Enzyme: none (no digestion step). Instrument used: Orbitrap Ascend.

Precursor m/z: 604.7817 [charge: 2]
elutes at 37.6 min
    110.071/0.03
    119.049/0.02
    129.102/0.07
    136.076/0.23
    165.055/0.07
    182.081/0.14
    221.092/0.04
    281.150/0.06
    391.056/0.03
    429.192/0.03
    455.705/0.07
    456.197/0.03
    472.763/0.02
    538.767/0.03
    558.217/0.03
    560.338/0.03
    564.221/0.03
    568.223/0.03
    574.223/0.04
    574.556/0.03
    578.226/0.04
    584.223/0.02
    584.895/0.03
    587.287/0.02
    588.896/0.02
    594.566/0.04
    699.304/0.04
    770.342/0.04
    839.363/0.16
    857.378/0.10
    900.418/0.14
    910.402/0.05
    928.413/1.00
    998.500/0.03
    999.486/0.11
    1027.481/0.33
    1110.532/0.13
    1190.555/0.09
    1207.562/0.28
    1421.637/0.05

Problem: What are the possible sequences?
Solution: NTDRPDASAVY
How sure: 99%

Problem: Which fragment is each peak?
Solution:
mz,ion
136.08,imm. Y
182.08,y1
281.15,y2
429.19,b8^2
455.71,b9-H2O^2
456.20,b9-NH3^2
699.30,b6
770.34,b7
839.36,b8-H2O
857.38,b8
900.42,a9
910.40,b9-H2O
928.41,b9
999.49,a10
1027.48,b10

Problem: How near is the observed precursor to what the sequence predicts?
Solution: Compared with the calculated m/z (604.7807), the error amounts to +1.6 ppm.

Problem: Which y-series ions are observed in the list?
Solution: y1 and y2.

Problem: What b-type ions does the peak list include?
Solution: b6, b7, b8, b9 and b10.

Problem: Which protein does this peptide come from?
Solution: 1-phosphatidylinositol 4,5-bisphosphate phosphodiesterase gamma-2 (PLCG2, P16885), residues 232 to 242.